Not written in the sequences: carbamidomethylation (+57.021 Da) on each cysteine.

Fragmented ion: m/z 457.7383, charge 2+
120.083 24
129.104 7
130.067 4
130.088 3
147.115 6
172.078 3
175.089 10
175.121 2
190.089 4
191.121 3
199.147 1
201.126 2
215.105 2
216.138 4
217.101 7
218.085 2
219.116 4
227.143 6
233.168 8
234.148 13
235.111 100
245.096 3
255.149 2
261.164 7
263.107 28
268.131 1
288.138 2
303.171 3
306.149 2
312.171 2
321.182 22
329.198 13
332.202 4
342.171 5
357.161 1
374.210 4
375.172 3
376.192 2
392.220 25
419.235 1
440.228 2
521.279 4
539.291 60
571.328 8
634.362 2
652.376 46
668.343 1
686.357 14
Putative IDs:
1. N(deam)FIFASSK (confidence 99%)
Mass error: +8.2 ppm; Intensity explained: 81%; Species: Homo sapiens
Peak identities: 120.083: F immonium | 129.104: y1-H2O | 130.088: y1-NH3 | 147.115: y1 | 191.121: int FA-CO | 216.138: y2-H2O | 219.116: int FA | 233.168: int FI-CO | 234.148: y2 | 235.111: a2 | 245.096: b2-H2O | 261.164: int FI | 263.107: b2 | 288.138: int FAS-H2O | 303.171: y3-H2O | 306.149: int FAS | 321.182: y3 | 332.202: int IFA | 374.210: y4-H2O | 376.192: b3 | 392.220: y4 | 419.235: int IFAS | 521.279: y5-H2O | 539.291: y5 | 634.362: y6-H2O | 652.376: y6

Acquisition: Source organism: Homo sapiens. Proteins were cut into peptides with trypsin. Which fragmentation method? HCD.